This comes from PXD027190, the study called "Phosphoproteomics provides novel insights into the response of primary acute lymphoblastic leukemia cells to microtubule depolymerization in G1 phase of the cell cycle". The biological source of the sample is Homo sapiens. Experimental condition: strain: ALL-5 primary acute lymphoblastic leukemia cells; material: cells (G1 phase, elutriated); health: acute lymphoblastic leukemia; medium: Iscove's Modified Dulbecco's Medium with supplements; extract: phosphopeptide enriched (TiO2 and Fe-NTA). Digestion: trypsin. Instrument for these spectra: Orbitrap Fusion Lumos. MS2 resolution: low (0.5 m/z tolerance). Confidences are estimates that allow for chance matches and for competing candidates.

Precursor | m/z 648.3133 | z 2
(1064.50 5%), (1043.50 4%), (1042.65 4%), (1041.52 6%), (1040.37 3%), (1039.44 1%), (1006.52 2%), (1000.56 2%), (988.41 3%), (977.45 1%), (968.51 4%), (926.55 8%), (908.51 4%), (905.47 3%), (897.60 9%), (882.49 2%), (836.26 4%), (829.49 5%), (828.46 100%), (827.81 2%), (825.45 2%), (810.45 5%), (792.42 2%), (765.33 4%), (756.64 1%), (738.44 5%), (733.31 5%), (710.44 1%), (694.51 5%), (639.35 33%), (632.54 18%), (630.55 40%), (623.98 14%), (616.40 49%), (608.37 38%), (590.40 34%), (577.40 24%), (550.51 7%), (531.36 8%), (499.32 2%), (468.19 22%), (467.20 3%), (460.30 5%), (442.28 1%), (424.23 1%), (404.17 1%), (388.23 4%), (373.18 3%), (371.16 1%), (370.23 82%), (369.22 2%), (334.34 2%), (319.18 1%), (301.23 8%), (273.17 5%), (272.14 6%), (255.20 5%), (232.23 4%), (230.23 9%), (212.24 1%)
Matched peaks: 272.14 y2 | 373.18 y3 | 460.30 y4 | 531.36 y5 | 828.46 y8 | 301.23 b1 | 468.19 b2 | 765.33 b5 | 255.20 y2-NH3 | 810.45 y8-H2O | 897.60 y9-H3PO4 | 977.45 y9-H2O | 370.23 b2-H3PO4 | 467.20 b3-H3PO4 | 738.44 b6-H3PO4 | 825.45 b7-H3PO4 | 905.47 b7-H2O | 926.55 b8-H3PO4 | 1006.52 b8-H2O | 639.35 precursor-H2O^2+ | 371.16 b2-H3PO4 M+1 | 829.49 y8 M+1
Proposed peptides:
1. (tmt)-AS(ph)PEAASTPR 99%
Mods: a TMT 6/10/11-plex tag on the N-terminus and phosphorylation on S2; Theoretical neutral mass: 1294.6121 Da; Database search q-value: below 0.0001; Residues the ladder does not order: P3-A5, P9-R10